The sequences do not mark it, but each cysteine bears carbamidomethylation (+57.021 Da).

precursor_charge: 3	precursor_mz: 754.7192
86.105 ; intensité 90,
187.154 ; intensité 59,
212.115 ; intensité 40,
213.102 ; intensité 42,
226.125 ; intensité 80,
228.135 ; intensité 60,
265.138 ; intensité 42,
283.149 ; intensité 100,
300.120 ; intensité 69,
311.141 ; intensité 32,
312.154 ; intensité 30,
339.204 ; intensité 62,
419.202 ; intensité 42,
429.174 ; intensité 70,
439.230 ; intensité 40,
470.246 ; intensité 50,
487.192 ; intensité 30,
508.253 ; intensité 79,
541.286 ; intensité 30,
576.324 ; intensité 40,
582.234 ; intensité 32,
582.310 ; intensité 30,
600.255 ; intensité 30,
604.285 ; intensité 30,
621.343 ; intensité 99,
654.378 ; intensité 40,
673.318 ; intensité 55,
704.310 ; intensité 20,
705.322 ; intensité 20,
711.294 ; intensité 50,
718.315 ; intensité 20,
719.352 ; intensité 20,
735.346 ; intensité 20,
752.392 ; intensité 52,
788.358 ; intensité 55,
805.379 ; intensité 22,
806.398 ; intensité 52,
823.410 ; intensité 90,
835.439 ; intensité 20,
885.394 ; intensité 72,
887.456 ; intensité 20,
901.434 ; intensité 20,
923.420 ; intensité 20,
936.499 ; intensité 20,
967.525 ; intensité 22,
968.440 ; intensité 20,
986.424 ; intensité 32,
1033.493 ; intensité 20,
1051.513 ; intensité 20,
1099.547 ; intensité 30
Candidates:
* PNAPQIMAILNLTPDSFYEK (confidence 0.90)
Mods: none
Elemental formula: C103H160N24O31S
Calculated monoisotopic mass: 2261.1402 Da
Matched intensity: 36%
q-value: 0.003
Residues the ladder does not order: P1-Q5, M7-A8, L10-N11, L12-T13, S16-K20
Ions assigned:
86.105 ; intensité 90 "?",
187.154 ; intensité 59 "?",
212.115 ; intensité 40 "?",
213.102 ; intensité 42 "?",
226.125 ; intensité 80 "?",
228.135 ; intensité 60 "?",
265.138 ; intensité 42 "?",
283.149 ; intensité 100 "?",
300.120 ; intensité 69 "internal-PDS",
311.141 ; intensité 32 "?",
312.154 ; intensité 30 "?",
339.204 ; intensité 62 "internal-PQI",
419.202 ; intensité 42 "?",
429.174 ; intensité 70 "?",
439.230 ; intensité 40 "?",
470.246 ; intensité 50 "internal-PQIM",
487.192 ; intensité 30 "?",
508.253 ; intensité 79 "b5",
541.286 ; intensité 30 "?",
576.324 ; intensité 40 "?",
582.234 ; intensité 32 "?",
582.310 ; intensité 30 "?",
600.255 ; intensité 30 "?",
604.285 ; intensité 30 "?",
621.343 ; intensité 99 "b6",
654.378 ; intensité 40 "?",
673.318 ; intensité 55 "y5",
704.310 ; intensité 20 "?",
705.322 ; intensité 20 "?",
711.294 ; intensité 50 "?",
718.315 ; intensité 20 "?",
719.352 ; intensité 20 "?",
735.346 ; intensité 20 "b7-NH3",
752.392 ; intensité 52 "?",
788.358 ; intensité 55 "y6",
805.379 ; intensité 22 "?",
806.398 ; intensité 52 "b8-NH3",
823.410 ; intensité 90 "b8",
835.439 ; intensité 20 "?",
885.394 ; intensité 72 "y7",
887.456 ; intensité 20 "?",
901.434 ; intensité 20 "?",
923.420 ; intensité 20 "?",
936.499 ; intensité 20 "b9",
967.525 ; intensité 22 "?",
968.440 ; intensité 20 "y8-H2O",
986.424 ; intensité 32 "?",
1033.493 ; intensité 20 "?",
1051.513 ; intensité 20 "?",
1099.547 ; intensité 30 "y9"

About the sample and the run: Sample details: organism: Helicobacter pylori. Proteolytic enzyme: trypsin.